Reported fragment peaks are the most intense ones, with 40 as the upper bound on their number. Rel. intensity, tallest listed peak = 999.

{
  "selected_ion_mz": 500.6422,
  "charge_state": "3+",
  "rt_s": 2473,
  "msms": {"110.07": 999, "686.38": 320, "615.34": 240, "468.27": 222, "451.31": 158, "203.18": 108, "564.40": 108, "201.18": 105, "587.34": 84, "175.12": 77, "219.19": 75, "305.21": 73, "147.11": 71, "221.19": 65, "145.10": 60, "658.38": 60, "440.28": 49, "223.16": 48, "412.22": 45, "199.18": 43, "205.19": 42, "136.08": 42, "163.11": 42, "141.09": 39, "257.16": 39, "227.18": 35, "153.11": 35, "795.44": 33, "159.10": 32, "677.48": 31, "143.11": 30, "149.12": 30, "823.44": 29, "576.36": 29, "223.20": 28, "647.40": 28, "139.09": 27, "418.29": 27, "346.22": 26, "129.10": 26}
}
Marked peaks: 110.07 imm(H), 136.08 imm(Y), 305.21 cleaved tag, 412.22 b4^2, 440.28 a1, 451.31 y1, 468.27 b1, 564.40 y2, 587.34 a2, 615.34 b2, 658.38 a3, 677.48 y3, 686.38 b3, 795.44 a4, 823.44 b4
Hits:
1) [iTRAQ8plex]-YFAHIIK[iTRAQ8plex]	0.99
Mods: an iTRAQ 8-plex tag on the N-terminus and an iTRAQ 8-plex tag on K7
Chemical formula: C59[13C]14H114N16[15N]2O15
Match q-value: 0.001
Order taken from the database: none

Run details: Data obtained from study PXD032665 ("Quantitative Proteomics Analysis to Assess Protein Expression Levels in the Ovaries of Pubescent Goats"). Origin (species): Capra hircus. Conditions of this sample: strain: Anhui white goat; material: ovary; itraq mix: prepubertal and pubertal ovaries. Digestion of the proteins employed trypsin. Source instrument: Q Exactive HF.